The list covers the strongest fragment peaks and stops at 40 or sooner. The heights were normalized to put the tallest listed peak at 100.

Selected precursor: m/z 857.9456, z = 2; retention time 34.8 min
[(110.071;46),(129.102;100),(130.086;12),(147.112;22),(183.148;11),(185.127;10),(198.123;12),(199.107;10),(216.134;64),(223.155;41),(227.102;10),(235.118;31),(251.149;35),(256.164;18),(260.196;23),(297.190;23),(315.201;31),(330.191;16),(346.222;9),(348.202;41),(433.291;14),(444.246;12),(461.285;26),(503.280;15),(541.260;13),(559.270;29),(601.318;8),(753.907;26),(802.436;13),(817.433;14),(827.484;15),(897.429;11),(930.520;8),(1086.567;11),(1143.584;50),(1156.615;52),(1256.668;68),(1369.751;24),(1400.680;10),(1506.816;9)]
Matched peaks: y1 147.112, y2 260.196, y4 503.280, y7 817.433, y8 930.520, y10 1156.615, y12 1400.680, b2 216.134, b3 315.201, b4 444.246, b5 559.270, y1-H2O 129.102, y1-NH3 130.086, b2-H2O 198.123, b2-NH3 199.107, b3-H2O 297.190, b5-H2O 541.260
Plausible peptides: {"SKVEDPEINSIQDIK": "confident, 99%"}
Mods: none | Monoisotopic mass: 1713.8785 Da | Error: -1.1 ppm | Explained intensity: 45% | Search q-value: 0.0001 | Protein match: Protein RRP5 homolog (PDCD11, Q14690)

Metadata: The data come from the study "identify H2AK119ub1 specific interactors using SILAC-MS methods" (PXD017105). The biological source of the sample is Homo sapiens. The protease here was trypsin. Measured on Q Exactive (HCD).